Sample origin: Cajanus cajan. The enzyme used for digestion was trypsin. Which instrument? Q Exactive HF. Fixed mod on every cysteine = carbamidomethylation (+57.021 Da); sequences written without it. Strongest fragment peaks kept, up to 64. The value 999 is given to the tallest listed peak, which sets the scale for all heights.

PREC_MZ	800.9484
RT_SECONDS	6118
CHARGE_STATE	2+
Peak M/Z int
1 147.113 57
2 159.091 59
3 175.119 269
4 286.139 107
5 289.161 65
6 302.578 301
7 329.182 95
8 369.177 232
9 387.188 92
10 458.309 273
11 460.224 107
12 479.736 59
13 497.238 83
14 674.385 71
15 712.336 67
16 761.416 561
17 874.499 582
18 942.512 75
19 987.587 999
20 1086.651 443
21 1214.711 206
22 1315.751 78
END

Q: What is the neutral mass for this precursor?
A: 1599.882 Da; that is (m/z − 1.00728) times 2.

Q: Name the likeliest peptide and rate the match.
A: DGLTQVLISTDVLAR
How sure: 99%

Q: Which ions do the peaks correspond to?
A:
ion	m/z
y1	175.119
b3	286.139
int(TQV)	329.182
b4-H2O	369.177
b4	387.188
y4	458.309
b5-H2O	497.238
y6	674.385
y7	761.416
y8	874.499
y9	987.587
y10	1086.651
y11	1214.711
y12	1315.751

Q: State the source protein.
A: RNA helicase (KK1_038376, A0A151RCB2), residues 379 to 393.

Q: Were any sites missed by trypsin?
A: No, none.

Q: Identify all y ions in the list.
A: y1, y4, y6, y7, y8, y9, y10, y11 and y12.